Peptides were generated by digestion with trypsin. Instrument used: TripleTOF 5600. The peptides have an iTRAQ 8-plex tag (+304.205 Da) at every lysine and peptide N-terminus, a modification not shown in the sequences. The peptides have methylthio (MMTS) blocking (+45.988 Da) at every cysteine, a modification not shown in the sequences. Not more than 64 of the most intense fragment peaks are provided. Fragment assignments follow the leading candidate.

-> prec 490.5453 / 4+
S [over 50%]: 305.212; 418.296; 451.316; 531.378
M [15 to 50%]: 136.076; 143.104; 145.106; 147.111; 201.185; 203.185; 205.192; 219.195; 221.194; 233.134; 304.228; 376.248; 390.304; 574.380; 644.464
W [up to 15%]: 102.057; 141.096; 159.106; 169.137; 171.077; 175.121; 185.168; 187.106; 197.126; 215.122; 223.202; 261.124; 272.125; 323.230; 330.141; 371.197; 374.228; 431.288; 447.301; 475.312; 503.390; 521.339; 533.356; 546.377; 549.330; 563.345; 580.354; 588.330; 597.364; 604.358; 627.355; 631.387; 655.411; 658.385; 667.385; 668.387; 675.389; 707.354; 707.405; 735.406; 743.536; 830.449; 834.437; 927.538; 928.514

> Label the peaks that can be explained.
{"136.076": "Imm-Y", "305.212": "tag ion", "390.304": "a1", "418.296": "b1", "451.316": "y1", "503.390": "a2", "531.378": "b2", "563.345": "y2-NH3", "580.354": "y2", "644.464": "b3", "667.385": "y3", "743.536": "b4", "830.449": "y4"}

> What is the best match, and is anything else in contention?
1) LLIVSTTPYSEK	secure, 99%

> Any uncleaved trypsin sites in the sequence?
Zero missed sites.

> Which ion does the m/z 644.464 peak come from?
Assignment for m/z 644.464: b3, i.e. the first 3 residues (LLI), charge 1+.

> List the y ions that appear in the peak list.
y1, y2, y3 and y4.